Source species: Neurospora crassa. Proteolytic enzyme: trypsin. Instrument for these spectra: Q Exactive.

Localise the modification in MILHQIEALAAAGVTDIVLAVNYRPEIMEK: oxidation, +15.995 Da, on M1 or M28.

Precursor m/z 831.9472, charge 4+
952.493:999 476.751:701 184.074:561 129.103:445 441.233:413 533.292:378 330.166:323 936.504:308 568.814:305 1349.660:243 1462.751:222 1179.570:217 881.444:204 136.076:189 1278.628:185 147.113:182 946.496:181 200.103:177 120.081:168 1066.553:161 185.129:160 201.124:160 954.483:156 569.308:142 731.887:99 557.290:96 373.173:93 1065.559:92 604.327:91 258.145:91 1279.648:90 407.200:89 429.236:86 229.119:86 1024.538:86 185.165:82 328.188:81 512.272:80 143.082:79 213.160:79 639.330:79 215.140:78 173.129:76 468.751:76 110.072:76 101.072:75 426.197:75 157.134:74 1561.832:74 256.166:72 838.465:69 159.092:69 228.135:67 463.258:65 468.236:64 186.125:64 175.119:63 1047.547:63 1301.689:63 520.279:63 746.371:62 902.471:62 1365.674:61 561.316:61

The modification is assigned to M1: M[Oxidation]ILHQIEALAAAGVTDIVLAVNYRPEIMEK. ion(s): b7 2+ at 441.233, b8 2+ at 476.751 and b8 at 952.493 | fits: M1 | does not fit: M28.

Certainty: high
Labelled peaks:
imm(Q) 101.072
imm(H) 110.072
y1-H2O 129.103
imm(Y) 136.076
int AA 143.082
y1 147.113
int AL-CO 157.134
int VT-CO 173.129
int AL 185.129
int IV-CO 185.165
int AAG 200.103
int VT 201.124
int IV 213.160
int AGV 228.135
int DI 229.119
int ALA 256.166
y2-H2O 258.145
int DIV 328.188
int TDI 330.166
int GVTD 373.173
y3 407.200
int VTDI 429.236
b7 2+ 441.233
b8-NH3 2+ 468.236
b8 2+ 476.751
y4 520.279
b9 2+ 533.292
b10 2+ 568.814
b11 2+ 604.327
b5 639.330
y12 2+ 731.887
y6 746.371
b7 881.444
y7 902.471
b8 952.493
b9-H2O 1047.547
b9 1065.559
y9 1179.570
y10 1278.628
y12 1462.751
y13 1561.832